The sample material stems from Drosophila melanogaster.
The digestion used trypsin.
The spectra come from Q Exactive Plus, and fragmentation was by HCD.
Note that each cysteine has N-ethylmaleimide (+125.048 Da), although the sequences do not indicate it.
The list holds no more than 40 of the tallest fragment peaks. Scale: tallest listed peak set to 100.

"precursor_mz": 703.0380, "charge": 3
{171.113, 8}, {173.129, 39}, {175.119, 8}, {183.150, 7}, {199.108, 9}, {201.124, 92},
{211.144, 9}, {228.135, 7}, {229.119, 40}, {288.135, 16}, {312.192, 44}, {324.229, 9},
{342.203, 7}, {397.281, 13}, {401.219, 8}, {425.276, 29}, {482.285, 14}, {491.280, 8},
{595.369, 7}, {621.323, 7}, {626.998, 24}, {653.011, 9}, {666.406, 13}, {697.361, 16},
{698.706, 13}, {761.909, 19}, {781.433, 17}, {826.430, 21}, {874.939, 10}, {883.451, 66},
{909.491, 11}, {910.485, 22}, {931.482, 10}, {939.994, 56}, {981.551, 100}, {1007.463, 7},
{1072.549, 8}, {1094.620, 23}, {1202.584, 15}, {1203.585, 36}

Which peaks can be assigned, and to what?
y1 +R = 175.12, y4 +HVA = 482.29, y5 +L = 595.37, y6 +A = 666.41, y7 +D = 781.43, y8 +Q = 909.49, y13++ = 761.91, y14++ +E = 826.43, y15++ +N = 883.45, y16++ +L = 939.99, y16+++ = 627.00, b2 +DI = 229.12, b3 +L = 342.20, b16++ = 931.48, y15-NH3++ = 874.94, a2 = 201.12, parent-NH3+++ = 697.36, int. VA = 171.11, int. LN = 228.14

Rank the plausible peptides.
1. DILNETERNLQDALHVAR (secure, 99%)